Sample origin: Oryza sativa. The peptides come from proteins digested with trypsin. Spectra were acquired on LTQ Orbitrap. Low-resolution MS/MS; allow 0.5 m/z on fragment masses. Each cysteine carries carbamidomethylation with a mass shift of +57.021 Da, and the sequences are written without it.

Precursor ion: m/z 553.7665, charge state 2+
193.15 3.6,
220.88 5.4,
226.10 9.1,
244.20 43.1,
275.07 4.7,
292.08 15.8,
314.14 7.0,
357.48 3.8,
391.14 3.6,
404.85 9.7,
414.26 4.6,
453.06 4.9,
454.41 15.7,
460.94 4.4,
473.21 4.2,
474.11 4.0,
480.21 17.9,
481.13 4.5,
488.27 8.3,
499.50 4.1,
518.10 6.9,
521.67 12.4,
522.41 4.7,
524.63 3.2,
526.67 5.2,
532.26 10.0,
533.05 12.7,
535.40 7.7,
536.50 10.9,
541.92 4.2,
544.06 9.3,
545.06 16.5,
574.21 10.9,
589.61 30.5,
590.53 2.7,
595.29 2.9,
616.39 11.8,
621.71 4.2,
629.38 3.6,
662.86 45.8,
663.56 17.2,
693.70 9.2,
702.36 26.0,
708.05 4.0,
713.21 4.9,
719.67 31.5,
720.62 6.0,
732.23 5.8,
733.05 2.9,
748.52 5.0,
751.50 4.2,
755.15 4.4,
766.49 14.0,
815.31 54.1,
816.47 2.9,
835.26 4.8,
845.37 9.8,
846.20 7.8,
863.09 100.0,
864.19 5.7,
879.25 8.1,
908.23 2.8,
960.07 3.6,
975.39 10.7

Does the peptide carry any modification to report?
No, none.

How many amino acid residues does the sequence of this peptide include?
9 residues in total.

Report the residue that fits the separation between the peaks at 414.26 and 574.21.
A gap of 159.95 fits cysteine (C) with carbamidomethylation, residue mass 160.03.

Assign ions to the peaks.
244.20 = y(2) +PK, 414.26 = y(4) +GI, 574.21 = y(5) +C, 702.36 = y(6) +Q, 815.31 = y(7) +L, 975.39 = y(8) +C, 488.27 = y(8)++, 292.08 = b(2) +MC, 404.85 = b(3) +L, 533.05 = b(4) +Q, 863.09 = b(7) +CGI, 226.10 = y(2)-H2O, 732.23 = b(6)-H2O, 845.37 = b(7)-H2O, 835.26 = a(7), 816.47 = y(7) 13C, 864.19 = b(7) 13C

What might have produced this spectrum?
MCLQCGIPK
Confidence: secure

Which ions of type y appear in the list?
y2, y4, y5, y6, y7 and y8.

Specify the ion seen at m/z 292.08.
It is b(2) at m/z 292.08: the first 2 residues (MC), charge 1+.